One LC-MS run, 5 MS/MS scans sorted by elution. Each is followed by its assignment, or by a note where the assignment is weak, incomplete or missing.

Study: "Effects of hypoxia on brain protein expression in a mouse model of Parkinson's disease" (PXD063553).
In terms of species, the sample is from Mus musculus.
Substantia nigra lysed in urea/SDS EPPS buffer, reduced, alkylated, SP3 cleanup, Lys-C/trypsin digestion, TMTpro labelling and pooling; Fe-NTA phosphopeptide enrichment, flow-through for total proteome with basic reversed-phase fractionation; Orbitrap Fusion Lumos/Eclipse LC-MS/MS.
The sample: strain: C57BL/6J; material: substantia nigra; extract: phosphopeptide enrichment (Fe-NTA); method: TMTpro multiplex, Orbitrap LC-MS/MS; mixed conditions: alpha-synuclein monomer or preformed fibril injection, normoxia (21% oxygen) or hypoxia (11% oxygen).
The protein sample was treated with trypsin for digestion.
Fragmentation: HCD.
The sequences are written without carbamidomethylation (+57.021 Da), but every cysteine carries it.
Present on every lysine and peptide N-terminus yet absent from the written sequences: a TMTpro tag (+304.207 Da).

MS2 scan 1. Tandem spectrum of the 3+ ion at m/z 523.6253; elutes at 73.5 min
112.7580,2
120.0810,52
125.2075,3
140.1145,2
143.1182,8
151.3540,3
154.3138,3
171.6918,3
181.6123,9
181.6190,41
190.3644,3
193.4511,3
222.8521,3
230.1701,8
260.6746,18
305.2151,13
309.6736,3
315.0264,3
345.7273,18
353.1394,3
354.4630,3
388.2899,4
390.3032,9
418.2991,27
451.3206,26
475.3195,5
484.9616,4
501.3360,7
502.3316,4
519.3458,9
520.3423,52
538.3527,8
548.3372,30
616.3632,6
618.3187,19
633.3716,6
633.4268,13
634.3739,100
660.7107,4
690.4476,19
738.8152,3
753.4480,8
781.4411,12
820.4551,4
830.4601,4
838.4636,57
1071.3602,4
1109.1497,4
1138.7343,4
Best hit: LTDFGLS(ph)K
Assignment confidence: 75%
Lower-ranked matches: ITDFGLS(ph)K 20%
The sequence fits with Ile and with Leu.
Fragment annotation for the first candidate: 120.0810 imm(F), 260.6746 y2-H3PO4 2+, 305.2151 whole tag, 345.7273 y4-H3PO4 2+, 390.3032 a1, 418.2991 b1, 451.3206 y1, 501.3360 b2-H2O, 519.3458 b2, 520.3423 y2-H3PO4, 616.3632 b3-H2O, 618.3187 y2, 633.4268 y3-H3PO4, 634.3739 b3, 690.4476 y4-H3PO4, 753.4480 a4, 781.4411 b4, 820.4551 b5-H2O, 838.4636 b5

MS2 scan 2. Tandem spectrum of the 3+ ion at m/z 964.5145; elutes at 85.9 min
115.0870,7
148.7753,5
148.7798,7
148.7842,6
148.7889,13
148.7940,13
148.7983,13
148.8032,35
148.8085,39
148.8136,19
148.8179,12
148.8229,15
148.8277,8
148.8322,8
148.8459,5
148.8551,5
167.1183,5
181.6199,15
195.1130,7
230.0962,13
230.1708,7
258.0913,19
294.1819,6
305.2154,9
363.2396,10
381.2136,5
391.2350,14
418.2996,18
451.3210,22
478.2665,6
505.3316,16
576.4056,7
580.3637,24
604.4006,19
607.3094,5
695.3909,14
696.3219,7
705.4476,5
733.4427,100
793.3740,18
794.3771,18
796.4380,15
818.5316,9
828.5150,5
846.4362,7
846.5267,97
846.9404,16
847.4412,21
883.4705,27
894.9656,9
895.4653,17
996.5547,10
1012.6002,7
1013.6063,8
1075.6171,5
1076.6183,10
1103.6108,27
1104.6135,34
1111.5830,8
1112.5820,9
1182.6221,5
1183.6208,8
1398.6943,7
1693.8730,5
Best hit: LSVEIPCPPPVSEADLSTDEK
Assignment confidence: 99%
Lower-ranked matches: none in contention
Elemental formula: C114[13C]14H209N25[15N]4O43S
Calculated mass: 2890.5131 Da
Explained intensity: 63%
From protein: Microtubule-associated protein 2 (Map2, P20357)
Fragment annotation: 167.1183 int. PP-CO, 195.1130 int. PP, 230.0962 int. PC-CO, 258.0913 int. PC, 294.1819 int. PPV, 305.2154 whole tag, 381.2136 int. PPVS, 391.2350 int. PPPV, 418.2996 b1, 451.3210 y1, 478.2665 int. PPPVS, 505.3316 b2, 576.4056 a3, 580.3637 y2, 604.4006 b3, 607.3094 int. PPPVSE, 695.3909 y3, 705.4476 a4, 733.4427 b4, 796.4380 y4, 818.5316 a5, 828.5150 b5-H2O, 846.4362 y13 2+, 846.5267 b5, 883.4705 y5, 894.9656 y14 2+, 895.4653 y14 2+ isotope, 996.5547 y6, 1075.6171 a7, 1103.6108 b7, 1104.6135 b7 isotope, 1111.5830 y7, 1112.5820 y7 isotope, 1182.6221 y8, 1398.6943 y10

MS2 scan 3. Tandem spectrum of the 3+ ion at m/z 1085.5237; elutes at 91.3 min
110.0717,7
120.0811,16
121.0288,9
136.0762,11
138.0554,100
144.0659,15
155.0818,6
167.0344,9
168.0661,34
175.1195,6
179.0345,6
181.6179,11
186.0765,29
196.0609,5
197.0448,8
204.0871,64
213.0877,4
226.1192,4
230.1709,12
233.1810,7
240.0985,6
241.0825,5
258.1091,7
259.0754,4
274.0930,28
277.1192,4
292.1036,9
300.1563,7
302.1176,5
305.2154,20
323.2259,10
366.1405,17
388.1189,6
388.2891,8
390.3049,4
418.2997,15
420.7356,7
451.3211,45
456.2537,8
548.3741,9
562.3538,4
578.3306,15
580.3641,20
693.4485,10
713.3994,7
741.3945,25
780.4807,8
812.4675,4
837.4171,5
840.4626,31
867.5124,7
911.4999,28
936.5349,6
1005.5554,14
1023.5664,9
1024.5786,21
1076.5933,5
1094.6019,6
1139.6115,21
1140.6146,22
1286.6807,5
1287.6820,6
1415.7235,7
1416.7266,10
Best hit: LCYVALDFEQEM(ox)ATAASS(ph)SSLEK
Assignment confidence: 80%
Lower-ranked matches: LCYVALDFEQEM(ox)ATAAS(ph)SSSLEK 15%
The fragments leave the site open.
Fragment annotation for the first candidate: 120.0811 imm(F), 136.0762 imm(Y), 300.1563 int. ALD, 305.2154 whole tag, 390.3049 a1, 418.2997 b1, 451.3211 y1, 562.3538 y2-H2O, 578.3306 b2, 580.3641 y2, 693.4485 y3, 713.3994 a3, 741.3945 b3, 780.4807 y4, 812.4675 a4, 840.4626 b4, 867.5124 y5, 911.4999 b5, 936.5349 y6-H3PO4, 1023.5664 y7-H3PO4, 1024.5786 b6, 1094.6019 y8-H3PO4, 1139.6115 b7, 1140.6146 b7 isotope, 1286.6807 b8, 1287.6820 b8 isotope, 1415.7235 b9, 1416.7266 b9 isotope

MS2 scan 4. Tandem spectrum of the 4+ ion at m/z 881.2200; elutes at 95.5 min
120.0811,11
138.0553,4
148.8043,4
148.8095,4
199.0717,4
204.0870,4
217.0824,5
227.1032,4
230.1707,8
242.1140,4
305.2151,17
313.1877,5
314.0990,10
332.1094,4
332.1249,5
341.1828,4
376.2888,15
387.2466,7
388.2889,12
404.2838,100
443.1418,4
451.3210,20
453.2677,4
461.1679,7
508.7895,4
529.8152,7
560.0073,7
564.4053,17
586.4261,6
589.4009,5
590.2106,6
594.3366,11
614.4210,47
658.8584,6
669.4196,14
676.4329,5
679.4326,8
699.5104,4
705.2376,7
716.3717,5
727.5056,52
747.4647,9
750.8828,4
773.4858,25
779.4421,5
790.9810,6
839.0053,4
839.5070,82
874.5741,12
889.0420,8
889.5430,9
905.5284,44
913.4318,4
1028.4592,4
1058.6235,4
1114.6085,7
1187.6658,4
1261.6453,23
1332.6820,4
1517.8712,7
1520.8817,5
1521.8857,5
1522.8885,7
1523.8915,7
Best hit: VPLLFS(ph)DEEDSEVPSGVKPEDLK
Assignment confidence: 99%
Lower-ranked matches: none in contention
Elemental formula: C136[13C]21H253N28[15N]6O53P
Calculated mass: 3520.8411 Da
Explained intensity: 74%
From protein: WASH complex subunit 2 (Washc2, Q6PGL7)
Fragment annotation: 120.0811 imm(F), 199.0717 int. SE-H2O, 217.0824 int. SE, 227.1032 int. PE, 242.1140 int. PSG, 305.2151 whole tag, 314.0990 int. EDS-H2O, 332.1094 int. EDS, 341.1828 int. VPSG, 376.2888 a1, 404.2838 b1, 451.3210 y1, 453.2677 y5 2+, 560.0073 y10 3+, 564.4053 y2, 586.4261 a3, 589.4009 int. GVK, 614.4210 b3, 669.4196 y6 2+, 676.4329 int. SGVK, 679.4326 y3, 699.5104 a4, 727.5056 b4, 747.4647 y8 2+, 773.4858 int. PSGVK, 790.9810 y9 2+, 839.5070 y10 2+, 874.5741 b5, 889.0420 y11 2+, 889.5430 y11 2+ isotope, 905.5284 y5, 1058.6235 b7-H3PO4, 1187.6658 b8-H3PO4

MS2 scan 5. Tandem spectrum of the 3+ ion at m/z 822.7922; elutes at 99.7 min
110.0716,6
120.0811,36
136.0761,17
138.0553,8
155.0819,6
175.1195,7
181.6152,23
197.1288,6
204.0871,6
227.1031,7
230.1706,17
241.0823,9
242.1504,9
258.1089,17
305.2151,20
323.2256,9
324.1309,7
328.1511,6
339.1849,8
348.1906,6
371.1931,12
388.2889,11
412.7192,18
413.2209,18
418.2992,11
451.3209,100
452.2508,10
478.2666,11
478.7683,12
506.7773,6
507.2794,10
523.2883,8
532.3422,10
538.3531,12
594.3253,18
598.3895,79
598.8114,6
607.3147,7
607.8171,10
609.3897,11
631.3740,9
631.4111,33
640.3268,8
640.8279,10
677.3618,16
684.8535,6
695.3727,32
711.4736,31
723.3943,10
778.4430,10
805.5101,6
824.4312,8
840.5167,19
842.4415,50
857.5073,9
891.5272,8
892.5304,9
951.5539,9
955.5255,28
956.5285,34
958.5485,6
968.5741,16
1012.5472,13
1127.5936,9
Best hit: M(ox)AATFIGNSTAIQELFK
Assignment confidence: 65%
Lower-ranked matches: MSATFIGNSTAIQELFK 30%
Different peptides fit this precursor.
Fragment annotation for the first candidate: 120.0811 imm(F), 242.1504 int. IQ, 258.1089 int. QE, 305.2151 whole tag, 371.1931 int. IQE, 451.3209 y1, 452.2508 b1, 523.2883 b2, 594.3253 b3, 598.3895 y2, 631.3740 b4-CH4SO, 677.3618 b4-H2O, 695.3727 b4, 711.4736 y3, 778.4430 b5-CH4SO, 824.4312 b5-H2O, 840.5167 y4, 842.4415 b5, 891.5272 b6-CH4SO, 892.5304 b6-CH4SO isotope, 951.5539 y5-NH3, 955.5255 b6, 968.5741 y5, 1012.5472 b7